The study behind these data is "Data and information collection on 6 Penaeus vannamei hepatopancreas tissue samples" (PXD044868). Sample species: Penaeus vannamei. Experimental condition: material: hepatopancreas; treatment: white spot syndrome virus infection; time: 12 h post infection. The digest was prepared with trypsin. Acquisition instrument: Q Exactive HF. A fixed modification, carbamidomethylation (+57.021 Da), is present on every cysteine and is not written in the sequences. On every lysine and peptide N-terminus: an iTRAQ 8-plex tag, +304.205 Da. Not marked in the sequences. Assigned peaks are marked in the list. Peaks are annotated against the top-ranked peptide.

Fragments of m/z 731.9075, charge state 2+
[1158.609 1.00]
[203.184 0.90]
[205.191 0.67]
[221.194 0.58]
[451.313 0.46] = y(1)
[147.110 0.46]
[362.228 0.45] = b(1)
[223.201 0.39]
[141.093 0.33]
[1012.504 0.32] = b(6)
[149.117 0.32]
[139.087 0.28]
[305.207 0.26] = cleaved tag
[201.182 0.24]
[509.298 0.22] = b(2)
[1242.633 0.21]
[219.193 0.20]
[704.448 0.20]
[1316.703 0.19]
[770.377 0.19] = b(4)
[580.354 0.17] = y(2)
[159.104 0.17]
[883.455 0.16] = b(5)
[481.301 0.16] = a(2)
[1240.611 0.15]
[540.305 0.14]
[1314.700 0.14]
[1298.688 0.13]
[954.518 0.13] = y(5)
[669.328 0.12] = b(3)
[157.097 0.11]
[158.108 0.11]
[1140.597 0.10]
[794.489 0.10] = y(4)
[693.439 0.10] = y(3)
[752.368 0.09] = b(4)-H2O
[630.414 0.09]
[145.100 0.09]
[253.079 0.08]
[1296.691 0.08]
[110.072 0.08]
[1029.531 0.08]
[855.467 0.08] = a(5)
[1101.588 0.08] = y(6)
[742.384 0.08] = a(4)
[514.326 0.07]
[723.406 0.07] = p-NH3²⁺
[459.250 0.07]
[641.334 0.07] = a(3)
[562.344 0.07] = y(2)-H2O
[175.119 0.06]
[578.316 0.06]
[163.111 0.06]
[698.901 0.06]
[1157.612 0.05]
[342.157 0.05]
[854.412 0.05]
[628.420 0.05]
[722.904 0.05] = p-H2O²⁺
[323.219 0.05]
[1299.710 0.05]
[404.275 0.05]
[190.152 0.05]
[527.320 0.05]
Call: GFCTLEK, firm
Modified residues: only the fixed ones
Chemical formula: C51[13C]14H107N15[15N]2O18S
Matched intensity: 29%
Bond coverage: 6 of 6
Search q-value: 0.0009
Source protein: Xanthine dehydrogenase (C7M84_013571, A0A3R7NW33)
Organism: Penaeus vannamei
Stretches of unproven order: none